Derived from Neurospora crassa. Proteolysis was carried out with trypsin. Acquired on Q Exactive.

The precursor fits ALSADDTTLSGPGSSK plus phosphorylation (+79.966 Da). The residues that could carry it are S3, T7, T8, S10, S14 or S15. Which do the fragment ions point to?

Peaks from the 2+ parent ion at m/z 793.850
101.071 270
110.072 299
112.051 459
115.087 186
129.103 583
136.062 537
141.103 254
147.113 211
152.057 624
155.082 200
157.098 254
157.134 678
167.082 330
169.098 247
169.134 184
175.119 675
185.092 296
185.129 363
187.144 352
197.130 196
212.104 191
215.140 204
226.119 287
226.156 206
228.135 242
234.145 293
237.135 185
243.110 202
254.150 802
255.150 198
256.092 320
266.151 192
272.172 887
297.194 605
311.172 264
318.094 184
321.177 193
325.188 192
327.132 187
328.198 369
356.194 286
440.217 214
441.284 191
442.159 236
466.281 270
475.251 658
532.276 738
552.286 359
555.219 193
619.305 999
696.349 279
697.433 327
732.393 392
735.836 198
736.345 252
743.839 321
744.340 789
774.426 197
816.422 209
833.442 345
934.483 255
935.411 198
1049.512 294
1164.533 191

The peptide is ALS(+79.97)ADDTTLSGPGSSK; the site is S3. The fragment evidence, y10+ at 934.483, y11+ at 1049.512 and y12+ at 1164.533, agrees with S3 but not with T7. S3 accounts for y9+ at 833.442, y10+ at 934.483 and y11+ at 1049.512, which T8 cannot do. Localization to S3 is in line with y7+ at 619.305, y8+ at 732.393 and y9+ at 833.442; localization to S10 is not.

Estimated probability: 99%
Marked peaks: {"y1-H2O+": 129.103, "y1+": 147.113, "a2+": 157.134, "b2+": 185.129, "GPG internal": 212.104, "y2+": 234.145, "b3-H3PO4+": 254.150, "y3+": 321.177, "b4-H3PO4+": 325.188, "b5-H3PO4+": 440.217, "y5+": 475.251, "y6+": 532.276, "y7+": 619.305, "y8+": 732.393, "y9+": 833.442, "y10+": 934.483, "y11+": 1049.512, "y12+": 1164.533}